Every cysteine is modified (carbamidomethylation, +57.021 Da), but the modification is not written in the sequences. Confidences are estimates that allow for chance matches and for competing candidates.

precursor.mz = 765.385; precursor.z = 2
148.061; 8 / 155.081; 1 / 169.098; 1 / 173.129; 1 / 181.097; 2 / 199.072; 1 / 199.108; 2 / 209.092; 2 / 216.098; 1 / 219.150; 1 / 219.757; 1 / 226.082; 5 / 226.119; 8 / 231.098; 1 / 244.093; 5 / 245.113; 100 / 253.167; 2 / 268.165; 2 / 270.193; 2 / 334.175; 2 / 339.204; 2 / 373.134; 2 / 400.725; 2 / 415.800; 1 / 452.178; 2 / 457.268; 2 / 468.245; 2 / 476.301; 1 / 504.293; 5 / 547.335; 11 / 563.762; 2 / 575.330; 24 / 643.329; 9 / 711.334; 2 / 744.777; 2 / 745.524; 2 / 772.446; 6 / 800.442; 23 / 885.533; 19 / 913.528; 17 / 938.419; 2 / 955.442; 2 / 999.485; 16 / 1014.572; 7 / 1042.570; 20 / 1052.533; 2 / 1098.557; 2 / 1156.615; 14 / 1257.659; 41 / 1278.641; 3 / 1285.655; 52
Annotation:
m/z 148.061: y1
m/z 169.098: int(AP)
m/z 216.098: int(EN-CO)
m/z 226.082: int(EN-H2O)
m/z 226.119: int(PQ)
m/z 244.093: int(EN)
m/z 245.113: y2
m/z 253.167: b2-NH3
m/z 270.193: b2
m/z 339.204: int(PQI)
m/z 373.134: int(ENE)
m/z 400.725: b7++
m/z 457.268: b8++
m/z 468.245: int(PQIE)
m/z 476.301: a4
m/z 504.293: b4
m/z 547.335: a5
m/z 575.330: b5
m/z 643.329: b11++
m/z 711.334: int(PQIENE)
m/z 772.446: a7
m/z 800.442: b7
m/z 885.533: a8
m/z 913.528: b8
m/z 938.419: y8-NH3
m/z 955.442: y8
m/z 1014.572: a9
m/z 1042.570: b9
m/z 1156.615: b10
m/z 1257.659: a11
m/z 1285.655: b11
First choice: LRFSAPQIENEPE [firm, 99%]
Formula: C67H104N18O23 | Calculated mass: 1528.7522 Da | Cleavages seen: 9 of 12 | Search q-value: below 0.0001 | Observed mass: 1528.755 Da | Residues the ladder does not order: L1-R2, F3-S4, P6-Q7

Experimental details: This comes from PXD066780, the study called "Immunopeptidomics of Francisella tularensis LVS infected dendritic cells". Prep note: protease digestion skipped. The instrument in this experiment was Q Exactive.